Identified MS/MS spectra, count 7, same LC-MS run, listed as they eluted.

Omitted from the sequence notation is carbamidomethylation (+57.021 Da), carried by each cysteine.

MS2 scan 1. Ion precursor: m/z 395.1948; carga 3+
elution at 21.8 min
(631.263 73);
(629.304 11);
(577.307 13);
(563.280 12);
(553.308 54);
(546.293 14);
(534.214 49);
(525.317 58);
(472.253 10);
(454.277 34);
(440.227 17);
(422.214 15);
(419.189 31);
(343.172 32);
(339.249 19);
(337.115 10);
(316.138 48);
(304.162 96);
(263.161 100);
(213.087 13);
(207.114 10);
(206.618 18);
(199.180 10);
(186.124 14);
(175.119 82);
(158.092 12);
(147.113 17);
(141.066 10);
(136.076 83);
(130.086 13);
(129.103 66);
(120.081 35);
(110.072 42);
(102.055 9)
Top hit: ADRPIPDDER
Confidence: 99%
Formula: C48H78N16O19
Calculated monoisotopic mass: 1182.5629 Da
Share of listed intensity explained: 52%
Bond coverage: 7 of 9
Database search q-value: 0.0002
Observed mass: 1182.563 Da
Stretches of unproven order: A1-R3
Peak identities:
(631.263 73) [y5];
(629.304 11) [?];
(577.307 13) [?];
(563.280 12) [?];
(553.308 54) [b5];
(546.293 14) [?];
(534.214 49) [y4];
(525.317 58) [a5];
(472.253 10) [?];
(454.277 34) [?];
(440.227 17) [b4];
(422.214 15) [b4-H2O];
(419.189 31) [y3];
(343.172 32) [b3];
(339.249 19) [?];
(337.115 10) [?];
(316.138 48) [y5(2+)];
(304.162 96) [y2];
(263.161 100) [?];
(213.087 13) [internal PD];
(207.114 10) [?];
(206.618 18) [?];
(199.180 10) [?];
(186.124 14) [?];
(175.119 82) [y1];
(158.092 12) [y1-NH3];
(147.113 17) [?];
(141.066 10) [?];
(136.076 83) [?];
(130.086 13) [?];
(129.103 66) [?];
(120.081 35) [?];
(110.072 42) [?];
(102.055 9) [imm E]

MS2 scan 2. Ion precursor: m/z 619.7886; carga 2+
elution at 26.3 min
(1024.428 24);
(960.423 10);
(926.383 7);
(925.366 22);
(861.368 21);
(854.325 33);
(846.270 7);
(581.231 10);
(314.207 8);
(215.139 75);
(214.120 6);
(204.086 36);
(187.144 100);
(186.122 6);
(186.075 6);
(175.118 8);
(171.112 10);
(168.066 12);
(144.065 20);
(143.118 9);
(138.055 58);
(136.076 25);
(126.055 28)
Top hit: TIVASADSDM[+15.9949]GR
Confidence: 90%
Formula: C48H83N15O21S
Calculated monoisotopic mass: 1237.5609 Da
Share of listed intensity explained: 59%
Bond coverage: 5 of 11
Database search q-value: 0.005
Observed mass: 1237.563 Da
Stretches of unproven order: T1-I2, S5-D7, S8-G11
Peak identities:
(1024.428 24) [y10];
(960.423 10) [?];
(926.383 7) [?];
(925.366 22) [y9];
(861.368 21) [y9-CH4SO];
(854.325 33) [y8];
(846.270 7) [?];
(581.231 10) [y5];
(314.207 8) [b3];
(215.139 75) [b2];
(214.120 6) [?];
(204.086 36) [?];
(187.144 100) [a2];
(186.122 6) [?];
(186.075 6) [?];
(175.118 8) [y1];
(171.112 10) [internal VA];
(168.066 12) [?];
(144.065 20) [?];
(143.118 9) [internal VA-CO];
(138.055 58) [?];
(136.076 25) [?];
(126.055 28) [?]

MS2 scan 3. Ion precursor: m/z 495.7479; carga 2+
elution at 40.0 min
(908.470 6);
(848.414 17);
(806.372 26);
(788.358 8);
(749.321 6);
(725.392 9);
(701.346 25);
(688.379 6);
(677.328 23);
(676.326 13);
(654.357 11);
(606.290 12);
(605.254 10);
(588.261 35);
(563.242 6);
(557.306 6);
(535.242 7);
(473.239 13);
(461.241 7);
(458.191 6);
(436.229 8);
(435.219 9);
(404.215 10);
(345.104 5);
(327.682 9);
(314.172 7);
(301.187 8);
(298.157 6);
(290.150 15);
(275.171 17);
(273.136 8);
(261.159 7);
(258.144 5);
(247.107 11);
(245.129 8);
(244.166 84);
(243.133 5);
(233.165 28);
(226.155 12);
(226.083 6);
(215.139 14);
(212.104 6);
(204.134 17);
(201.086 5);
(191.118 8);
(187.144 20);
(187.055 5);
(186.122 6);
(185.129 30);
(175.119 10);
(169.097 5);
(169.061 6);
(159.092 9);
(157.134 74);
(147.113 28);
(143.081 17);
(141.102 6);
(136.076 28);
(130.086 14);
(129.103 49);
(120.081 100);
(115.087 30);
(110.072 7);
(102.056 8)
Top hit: ALEAAMEAGK
Confidence: 99%
Formula: C41H71N11O15S
Calculated monoisotopic mass: 989.4852 Da
Share of listed intensity explained: 33%
Bond coverage: 7 of 9
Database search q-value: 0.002
Observed mass: 989.481 Da
Stretches of unproven order: A1-L2, A5-M6
Peak identities:
(908.470 6) [?];
(848.414 17) [?];
(806.372 26) [y8];
(788.358 8) [y8-H2O];
(749.321 6) [?];
(725.392 9) [?];
(701.346 25) [?];
(688.379 6) [?];
(677.328 23) [y7];
(676.326 13) [?];
(654.357 11) [?];
(606.290 12) [y6];
(605.254 10) [?];
(588.261 35) [?];
(563.242 6) [?];
(557.306 6) [?];
(535.242 7) [?];
(473.239 13) [?];
(461.241 7) [?];
(458.191 6) [?];
(436.229 8) [?];
(435.219 9) [?];
(404.215 10) [y4];
(345.104 5) [?];
(327.682 9) [?];
(314.172 7) [b3];
(301.187 8) [?];
(298.157 6) [?];
(290.150 15) [?];
(275.171 17) [y3];
(273.136 8) [?];
(261.159 7) [?];
(258.144 5) [y3-NH3];
(247.107 11) [?];
(245.129 8) [?];
(244.166 84) [?];
(243.133 5) [?];
(233.165 28) [?];
(226.155 12) [?];
(226.083 6) [?];
(215.139 14) [?];
(212.104 6) [?];
(204.134 17) [y2];
(201.086 5) [?];
(191.118 8) [?];
(187.144 20) [?];
(187.055 5) [?];
(186.122 6) [y2-H2O];
(185.129 30) [b2];
(175.119 10) [?];
(169.097 5) [?];
(169.061 6) [?];
(159.092 9) [?];
(157.134 74) [a2];
(147.113 28) [y1];
(143.081 17) [?];
(141.102 6) [?];
(136.076 28) [?];
(130.086 14) [y1-NH3];
(129.103 49) [y1-H2O];
(120.081 100) [?];
(115.087 30) [?];
(110.072 7) [?];
(102.056 8) [imm E]

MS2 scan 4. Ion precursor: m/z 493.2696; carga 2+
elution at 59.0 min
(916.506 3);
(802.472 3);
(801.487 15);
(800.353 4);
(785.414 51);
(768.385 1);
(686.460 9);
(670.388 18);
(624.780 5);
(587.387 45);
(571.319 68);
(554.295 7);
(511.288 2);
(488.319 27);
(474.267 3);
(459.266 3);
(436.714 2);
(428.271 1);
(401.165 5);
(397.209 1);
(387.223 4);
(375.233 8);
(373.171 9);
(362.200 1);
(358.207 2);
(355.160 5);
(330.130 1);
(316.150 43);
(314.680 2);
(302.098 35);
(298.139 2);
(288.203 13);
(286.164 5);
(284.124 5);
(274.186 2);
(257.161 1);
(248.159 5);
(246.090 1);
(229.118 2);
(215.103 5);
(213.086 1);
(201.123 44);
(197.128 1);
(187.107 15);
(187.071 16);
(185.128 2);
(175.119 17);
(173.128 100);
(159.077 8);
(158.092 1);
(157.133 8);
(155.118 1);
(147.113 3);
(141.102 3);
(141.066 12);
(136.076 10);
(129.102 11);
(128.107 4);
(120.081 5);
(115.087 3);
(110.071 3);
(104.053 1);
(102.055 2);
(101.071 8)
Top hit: TVDVPGELR
Confidence: 99%
Formula: C42H72N12O15
Calculated monoisotopic mass: 984.5240 Da
Share of listed intensity explained: 60%
Bond coverage: 6 of 8
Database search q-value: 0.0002
Observed mass: 984.525 Da
Stretches of unproven order: T1-V2, G6-E7
Peak identities:
(916.506 3) [?];
(802.472 3) [?];
(801.487 15) [?];
(800.353 4) [?];
(785.414 51) [y7];
(768.385 1) [y7-NH3];
(686.460 9) [?];
(670.388 18) [y6];
(624.780 5) [?];
(587.387 45) [?];
(571.319 68) [y5];
(554.295 7) [y5-NH3];
(511.288 2) [?];
(488.319 27) [?];
(474.267 3) [y4];
(459.266 3) [?];
(436.714 2) [?];
(428.271 1) [?];
(401.165 5) [?];
(397.209 1) [b4-H2O];
(387.223 4) [?];
(375.233 8) [?];
(373.171 9) [?];
(362.200 1) [?];
(358.207 2) [?];
(355.160 5) [?];
(330.130 1) [?];
(316.150 43) [b3];
(314.680 2) [?];
(302.098 35) [?];
(298.139 2) [b3-H2O];
(288.203 13) [y2];
(286.164 5) [y5(2+)];
(284.124 5) [internal PGE];
(274.186 2) [?];
(257.161 1) [?];
(248.159 5) [?];
(246.090 1) [?];
(229.118 2) [?];
(215.103 5) [internal VD];
(213.086 1) [?];
(201.123 44) [b2];
(197.128 1) [internal VP];
(187.107 15) [internal VD-CO];
(187.071 16) [internal GE];
(185.128 2) [?];
(175.119 17) [y1];
(173.128 100) [a2];
(159.077 8) [internal GE-CO];
(158.092 1) [y1-NH3];
(157.133 8) [?];
(155.118 1) [?];
(147.113 3) [?];
(141.102 3) [?];
(141.066 12) [?];
(136.076 10) [?];
(129.102 11) [?];
(128.107 4) [?];
(120.081 5) [?];
(115.087 3) [?];
(110.071 3) [?];
(104.053 1) [?];
(102.055 2) [imm E];
(101.071 8) [?]

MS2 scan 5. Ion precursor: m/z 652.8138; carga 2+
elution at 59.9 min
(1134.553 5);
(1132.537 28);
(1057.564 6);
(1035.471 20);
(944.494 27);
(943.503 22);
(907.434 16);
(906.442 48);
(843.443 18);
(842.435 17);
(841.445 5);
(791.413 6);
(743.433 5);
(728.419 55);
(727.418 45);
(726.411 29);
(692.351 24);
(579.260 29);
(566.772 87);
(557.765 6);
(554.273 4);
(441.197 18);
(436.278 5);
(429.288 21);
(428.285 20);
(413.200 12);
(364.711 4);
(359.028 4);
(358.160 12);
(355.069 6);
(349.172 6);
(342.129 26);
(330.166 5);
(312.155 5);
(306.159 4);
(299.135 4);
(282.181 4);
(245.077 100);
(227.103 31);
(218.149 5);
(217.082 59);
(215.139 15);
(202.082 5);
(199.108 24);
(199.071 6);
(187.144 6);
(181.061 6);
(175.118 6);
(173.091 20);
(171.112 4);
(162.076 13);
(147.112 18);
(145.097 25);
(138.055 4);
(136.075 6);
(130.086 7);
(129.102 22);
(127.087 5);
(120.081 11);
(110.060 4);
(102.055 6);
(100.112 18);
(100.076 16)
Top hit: ATPEDVITESDK
Confidence: 99%
Formula: C54H89N13O24
Calculated monoisotopic mass: 1303.6143 Da
Share of listed intensity explained: 36%
Bond coverage: 8 of 11
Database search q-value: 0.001
Observed mass: 1303.613 Da
Stretches of unproven order: A1-T2, T8-E9, S10-D11
Peak identities:
(1134.553 5) [?];
(1132.537 28) [y10];
(1057.564 6) [?];
(1035.471 20) [y9];
(944.494 27) [?];
(943.503 22) [?];
(907.434 16) [?];
(906.442 48) [y8];
(843.443 18) [?];
(842.435 17) [?];
(841.445 5) [?];
(791.413 6) [y7];
(743.433 5) [?];
(728.419 55) [?];
(727.418 45) [?];
(726.411 29) [?];
(692.351 24) [y6];
(579.260 29) [y5];
(566.772 87) [y10(2+)];
(557.765 6) [y10-H2O(2+)];
(554.273 4) [?];
(441.197 18) [internal PEDV];
(436.278 5) [?];
(429.288 21) [?];
(428.285 20) [?];
(413.200 12) [?];
(364.711 4) [?];
(359.028 4) [?];
(358.160 12) [?];
(355.069 6) [?];
(349.172 6) [y3];
(342.129 26) [internal PED];
(330.166 5) [?];
(312.155 5) [?];
(306.159 4) [?];
(299.135 4) [?];
(282.181 4) [?];
(245.077 100) [?];
(227.103 31) [?];
(218.149 5) [?];
(217.082 59) [?];
(215.139 15) [?];
(202.082 5) [?];
(199.108 24) [?];
(199.071 6) [?];
(187.144 6) [?];
(181.061 6) [?];
(175.118 6) [?];
(173.091 20) [b2];
(171.112 4) [?];
(162.076 13) [?];
(147.112 18) [y1];
(145.097 25) [a2];
(138.055 4) [?];
(136.075 6) [?];
(130.086 7) [y1-NH3];
(129.102 22) [y1-H2O];
(127.087 5) [?];
(120.081 11) [?];
(110.060 4) [?];
(102.055 6) [imm E];
(100.112 18) [?];
(100.076 16) [?]

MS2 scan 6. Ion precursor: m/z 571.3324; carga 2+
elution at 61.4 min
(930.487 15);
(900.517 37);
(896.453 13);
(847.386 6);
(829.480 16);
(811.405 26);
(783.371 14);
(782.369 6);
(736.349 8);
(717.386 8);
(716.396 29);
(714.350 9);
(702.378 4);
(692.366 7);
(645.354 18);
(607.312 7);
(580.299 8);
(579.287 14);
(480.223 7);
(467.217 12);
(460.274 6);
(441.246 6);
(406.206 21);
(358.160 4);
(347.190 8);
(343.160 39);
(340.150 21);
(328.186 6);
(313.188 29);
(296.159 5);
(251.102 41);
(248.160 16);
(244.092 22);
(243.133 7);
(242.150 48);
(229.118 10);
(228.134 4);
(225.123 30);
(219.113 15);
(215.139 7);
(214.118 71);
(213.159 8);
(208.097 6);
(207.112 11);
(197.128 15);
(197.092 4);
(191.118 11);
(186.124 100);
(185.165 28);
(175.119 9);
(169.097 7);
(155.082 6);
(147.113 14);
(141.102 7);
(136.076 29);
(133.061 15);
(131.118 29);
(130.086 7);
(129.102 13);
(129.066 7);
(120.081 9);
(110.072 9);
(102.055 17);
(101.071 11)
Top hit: LQAIAGQLAEK
Confidence: 99%
Formula: C50H88N14O16
Calculated monoisotopic mass: 1140.6503 Da
Share of listed intensity explained: 28%
Bond coverage: 7 of 10
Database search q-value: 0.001
Observed mass: 1140.650 Da
Stretches of unproven order: L1-Q2, G6-Q7, A9-E10
Peak identities:
(930.487 15) [?];
(900.517 37) [y9];
(896.453 13) [?];
(847.386 6) [?];
(829.480 16) [y8];
(811.405 26) [?];
(783.371 14) [?];
(782.369 6) [?];
(736.349 8) [?];
(717.386 8) [?];
(716.396 29) [y7];
(714.350 9) [?];
(702.378 4) [?];
(692.366 7) [?];
(645.354 18) [y6];
(607.312 7) [?];
(580.299 8) [?];
(579.287 14) [?];
(480.223 7) [?];
(467.217 12) [?];
(460.274 6) [y4];
(441.246 6) [?];
(406.206 21) [?];
(358.160 4) [?];
(347.190 8) [y3];
(343.160 39) [?];
(340.150 21) [?];
(328.186 6) [?];
(313.188 29) [b3];
(296.159 5) [b3-NH3];
(251.102 41) [?];
(248.160 16) [?];
(244.092 22) [?];
(243.133 7) [?];
(242.150 48) [b2];
(229.118 10) [?];
(228.134 4) [?];
(225.123 30) [b2-NH3];
(219.113 15) [?];
(215.139 7) [?];
(214.118 71) [?];
(213.159 8) [?];
(208.097 6) [?];
(207.112 11) [?];
(197.128 15) [?];
(197.092 4) [?];
(191.118 11) [?];
(186.124 100) [?];
(185.165 28) [?];
(175.119 9) [?];
(169.097 7) [?];
(155.082 6) [?];
(147.113 14) [y1];
(141.102 7) [?];
(136.076 29) [?];
(133.061 15) [?];
(131.118 29) [?];
(130.086 7) [y1-NH3];
(129.102 13) [y1-H2O];
(129.066 7) [?];
(120.081 9) [?];
(110.072 9) [?];
(102.055 17) [imm E];
(101.071 11) [imm Q]

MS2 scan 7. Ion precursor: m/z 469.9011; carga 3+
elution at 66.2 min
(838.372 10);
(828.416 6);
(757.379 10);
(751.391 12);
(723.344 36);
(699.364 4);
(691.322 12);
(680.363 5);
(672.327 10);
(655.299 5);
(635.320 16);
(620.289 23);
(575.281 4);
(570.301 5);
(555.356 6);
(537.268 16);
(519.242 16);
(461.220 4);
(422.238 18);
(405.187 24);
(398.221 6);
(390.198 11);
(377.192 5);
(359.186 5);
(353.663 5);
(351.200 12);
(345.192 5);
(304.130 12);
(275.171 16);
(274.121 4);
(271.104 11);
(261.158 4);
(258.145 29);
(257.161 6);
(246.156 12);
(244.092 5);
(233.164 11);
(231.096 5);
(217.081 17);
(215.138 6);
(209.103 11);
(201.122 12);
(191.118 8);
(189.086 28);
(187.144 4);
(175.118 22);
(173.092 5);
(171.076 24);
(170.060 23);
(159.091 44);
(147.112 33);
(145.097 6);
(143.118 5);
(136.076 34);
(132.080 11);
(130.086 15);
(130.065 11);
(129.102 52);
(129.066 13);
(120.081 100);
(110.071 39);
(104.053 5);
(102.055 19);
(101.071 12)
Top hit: LFHATFATEDQK
Confidence: 99%
Formula: C64H94N16O20
Calculated monoisotopic mass: 1406.6830 Da
Share of listed intensity explained: 44%
Bond coverage: 9 of 11
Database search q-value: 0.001
Observed mass: 1406.681 Da
Stretches of unproven order: L1-F2, A4-T5
Peak identities:
(838.372 10) [?];
(828.416 6) [?];
(757.379 10) [?];
(751.391 12) [?];
(723.344 36) [?];
(699.364 4) [b6-H2O];
(691.322 12) [y6];
(680.363 5) [?];
(672.327 10) [?];
(655.299 5) [?];
(635.320 16) [?];
(620.289 23) [y5];
(575.281 4) [?];
(570.301 5) [b5];
(555.356 6) [?];
(537.268 16) [?];
(519.242 16) [y4];
(461.220 4) [y8-H2O(2+)];
(422.238 18) [?];
(405.187 24) [?];
(398.221 6) [b3];
(390.198 11) [y3];
(377.192 5) [?];
(359.186 5) [b6(2+)];
(353.663 5) [?];
(351.200 12) [?];
(345.192 5) [?];
(304.130 12) [?];
(275.171 16) [y2];
(274.121 4) [?];
(271.104 11) [?];
(261.158 4) [b2];
(258.145 29) [y2-NH3];
(257.161 6) [y2-H2O];
(246.156 12) [?];
(244.092 5) [?];
(233.164 11) [a2];
(231.096 5) [?];
(217.081 17) [?];
(215.138 6) [?];
(209.103 11) [?];
(201.122 12) [?];
(191.118 8) [?];
(189.086 28) [?];
(187.144 4) [?];
(175.118 22) [?];
(173.092 5) [?];
(171.076 24) [?];
(170.060 23) [?];
(159.091 44) [?];
(147.112 33) [y1];
(145.097 6) [?];
(143.118 5) [?];
(136.076 34) [?];
(132.080 11) [?];
(130.086 15) [y1-NH3];
(130.065 11) [?];
(129.102 52) [y1-H2O];
(129.066 13) [?];
(120.081 100) [imm F];
(110.071 39) [imm H];
(104.053 5) [?];
(102.055 19) [imm E];
(101.071 12) [imm Q]

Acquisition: Proteins were subjected to digestion with trypsin. Fragmentation by HCD; spectra measured on Q Exactive HF.